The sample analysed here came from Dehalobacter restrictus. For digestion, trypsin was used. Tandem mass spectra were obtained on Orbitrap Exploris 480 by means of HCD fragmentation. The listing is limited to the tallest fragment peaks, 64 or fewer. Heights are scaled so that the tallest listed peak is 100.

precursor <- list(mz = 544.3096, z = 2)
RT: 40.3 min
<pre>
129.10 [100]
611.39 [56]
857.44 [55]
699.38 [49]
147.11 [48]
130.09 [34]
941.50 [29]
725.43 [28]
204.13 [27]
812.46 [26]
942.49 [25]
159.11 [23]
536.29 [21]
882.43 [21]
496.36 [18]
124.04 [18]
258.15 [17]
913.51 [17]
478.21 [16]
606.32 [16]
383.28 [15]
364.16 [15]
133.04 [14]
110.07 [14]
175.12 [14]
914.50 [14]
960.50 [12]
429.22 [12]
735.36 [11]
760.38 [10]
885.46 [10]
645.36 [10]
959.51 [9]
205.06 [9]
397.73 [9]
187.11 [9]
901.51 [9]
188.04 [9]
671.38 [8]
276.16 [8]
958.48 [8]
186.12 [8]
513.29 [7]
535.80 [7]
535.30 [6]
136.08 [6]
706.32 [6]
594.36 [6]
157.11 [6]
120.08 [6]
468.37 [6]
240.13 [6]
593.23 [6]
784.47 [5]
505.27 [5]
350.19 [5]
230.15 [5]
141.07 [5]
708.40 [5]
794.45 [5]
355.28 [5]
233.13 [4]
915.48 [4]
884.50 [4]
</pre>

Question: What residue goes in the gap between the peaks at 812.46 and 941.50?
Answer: The distance between the peaks is 129.04, which fits the residue mass of glutamate (E), 129.04.

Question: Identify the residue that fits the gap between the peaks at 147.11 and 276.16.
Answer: With a residue mass of 129.04, glutamate (E) matches the gap of 129.05.

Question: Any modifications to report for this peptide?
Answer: No reportable modification.

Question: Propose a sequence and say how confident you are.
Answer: SVIRNELEK
How sure: 99%

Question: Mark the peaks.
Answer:
mz,ion
129.10,y1-H2O
130.09,y1-NH3
147.11,y1
159.11,a2
187.11,b2
258.15,y2-H2O
276.16,y2
350.19,b6 2+
397.73,b7-H2O 2+
535.30,p-H2O 2+
535.80,p-NH3 2+
671.38,a6
699.38,b6
784.47,a7
794.45,b7-H2O
812.46,b7
901.51,y7
913.51,a8
941.50,b8
Probably mixed in: GM[Oxidation]FETSAATR (2+, m/z 543.75): y1 175.12, b2 205.06, y5 505.27, y6 606.32, y7 735.36, y8 882.43